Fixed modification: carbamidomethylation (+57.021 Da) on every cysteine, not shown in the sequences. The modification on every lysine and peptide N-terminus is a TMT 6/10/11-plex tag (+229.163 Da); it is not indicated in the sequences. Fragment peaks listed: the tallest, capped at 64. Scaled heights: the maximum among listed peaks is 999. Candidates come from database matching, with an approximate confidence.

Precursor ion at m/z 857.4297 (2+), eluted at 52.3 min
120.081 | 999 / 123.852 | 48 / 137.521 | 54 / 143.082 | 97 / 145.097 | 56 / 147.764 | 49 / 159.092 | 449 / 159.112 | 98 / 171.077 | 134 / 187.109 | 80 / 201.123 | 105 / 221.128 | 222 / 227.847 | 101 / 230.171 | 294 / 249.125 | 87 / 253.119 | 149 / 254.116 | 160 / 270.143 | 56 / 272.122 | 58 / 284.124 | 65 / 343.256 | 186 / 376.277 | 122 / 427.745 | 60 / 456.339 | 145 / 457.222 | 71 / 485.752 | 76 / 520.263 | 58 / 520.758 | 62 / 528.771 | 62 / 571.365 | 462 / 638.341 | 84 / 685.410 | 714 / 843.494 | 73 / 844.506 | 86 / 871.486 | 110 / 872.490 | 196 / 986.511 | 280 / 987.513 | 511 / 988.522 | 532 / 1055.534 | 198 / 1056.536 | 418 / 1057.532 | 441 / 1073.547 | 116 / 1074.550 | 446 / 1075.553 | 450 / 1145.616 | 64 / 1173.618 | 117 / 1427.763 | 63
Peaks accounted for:
120.081 → imm. F
685.410 → b4+
571.365 → b3+
159.092 → imm. W
230.171 → whole tag
986.511 → b6+
221.128 → internal-TF-CO
1055.534 → b7-H2O+
343.256 → b1+
253.119 → y2+
456.339 → b2+
1073.547 → b7+
871.486 → b5+
201.123 → internal-VT
159.112 → internal-SV-CO
249.125 → internal-TF
187.109 → internal-SV
843.494 → a5+
Peptide call: LLDNWDSVTSTFS
Posterior probability: 99%
Runners-up: none close
Modified residues: only the fixed ones
Theoretical neutral mass: 1712.8460 Da
Error: -0.7 ppm
Share of listed intensity explained: 50%
Backbone bonds with an ion: 8 of 12
Protein match: Apolipoprotein A-I (APOA1, P02647)
Position in protein: 70-82
Neutral mass: 1712.845 Da
Peptide ends: one end was not made by the enzyme
Residues whose order the peaks leave open: V8-T11, F12-S13

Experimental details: Origin (species): Homo sapiens. Proteins were proteolysed with trypsin. Fragmentation was carried out by HCD, with Orbitrap Exploris 480 as the instrument.